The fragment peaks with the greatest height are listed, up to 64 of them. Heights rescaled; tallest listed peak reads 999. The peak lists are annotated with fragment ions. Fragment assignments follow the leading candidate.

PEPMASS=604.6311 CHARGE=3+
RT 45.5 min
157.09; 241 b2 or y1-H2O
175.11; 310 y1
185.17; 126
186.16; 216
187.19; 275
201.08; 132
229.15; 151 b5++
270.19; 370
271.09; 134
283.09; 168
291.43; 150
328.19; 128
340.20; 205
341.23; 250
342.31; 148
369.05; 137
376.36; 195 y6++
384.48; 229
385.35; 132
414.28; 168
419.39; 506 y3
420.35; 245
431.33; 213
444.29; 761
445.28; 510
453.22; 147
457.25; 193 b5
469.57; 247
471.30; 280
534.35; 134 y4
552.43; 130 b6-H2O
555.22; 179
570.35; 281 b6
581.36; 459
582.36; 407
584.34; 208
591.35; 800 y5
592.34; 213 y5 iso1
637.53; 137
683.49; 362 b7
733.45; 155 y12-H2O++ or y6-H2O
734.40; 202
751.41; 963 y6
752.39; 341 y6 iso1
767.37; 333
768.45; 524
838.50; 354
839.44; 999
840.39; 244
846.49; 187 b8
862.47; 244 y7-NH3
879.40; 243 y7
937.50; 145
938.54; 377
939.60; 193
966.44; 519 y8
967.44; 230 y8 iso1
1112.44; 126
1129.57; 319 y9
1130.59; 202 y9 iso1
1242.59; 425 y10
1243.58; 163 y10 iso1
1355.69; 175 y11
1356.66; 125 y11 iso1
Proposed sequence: VGDGKILYSQC(cam)GDLMR [99%]
Mods: carbamidomethylation on C11; Elemental formula: C76H126N22O25S2; Error: +0.5 ppm; Intensity explained: 43%; Bond coverage: 10 of 15; Protein match: Myosin light chain 6B (Myl6b, Q8CI43); Residues: 78-93; Protein's organism: Mus musculus; Observed mass: 1810.871 Da; Residues whose order the peaks leave open: V1-K5, L14-M15

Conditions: The material is from Mus musculus. The protease here was trypsin. Fragment m/z values are accurate only to about 0.5.